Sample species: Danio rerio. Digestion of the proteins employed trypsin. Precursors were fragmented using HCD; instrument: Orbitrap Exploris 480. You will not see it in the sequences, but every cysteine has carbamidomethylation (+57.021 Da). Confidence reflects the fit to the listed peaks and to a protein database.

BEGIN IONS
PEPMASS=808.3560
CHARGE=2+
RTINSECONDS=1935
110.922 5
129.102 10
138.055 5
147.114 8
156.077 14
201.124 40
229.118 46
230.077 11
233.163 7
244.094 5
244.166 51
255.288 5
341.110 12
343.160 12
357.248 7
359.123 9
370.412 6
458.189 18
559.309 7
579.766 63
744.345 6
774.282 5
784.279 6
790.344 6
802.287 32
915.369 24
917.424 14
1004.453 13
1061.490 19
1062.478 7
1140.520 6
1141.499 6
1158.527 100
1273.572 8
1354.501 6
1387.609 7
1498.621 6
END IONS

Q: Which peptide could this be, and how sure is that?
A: VENDPGSNEDSDIPK
ID confidence: very high, 99%
Alternative assignments: none

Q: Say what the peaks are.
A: y1-H2O = 129.102, y1 = 147.114, a2 = 201.124, b2 = 229.118, ND internal = 230.077, EN internal = 244.094, y2 = 244.166, END-H2O internal = 341.110, b3 = 343.160, y3 = 357.248, END internal = 359.123, b4 = 458.189, y5 = 559.309, y11²⁺ = 579.766, y8 = 917.424, y9 = 1004.453, y10 = 1061.490, y11-H2O = 1140.520, y11-NH3 = 1141.499, y11 = 1158.527, y12 = 1273.572, y13 = 1387.609, y14-H2O = 1498.621

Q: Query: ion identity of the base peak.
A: m/z 1158.527, ion y11, the last 11 residues (PGSNEDSDIPK), charge 1+.

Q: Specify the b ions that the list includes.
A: b2, b3 and b4.

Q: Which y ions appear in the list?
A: y1, y2, y3, y5, y8, y9, y10, y11, y12 and y13.

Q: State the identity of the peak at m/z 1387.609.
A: Assignment for m/z 1387.609: y13, i.e. the last 13 residues (NDPGSNEDSDIPK), charge 1+.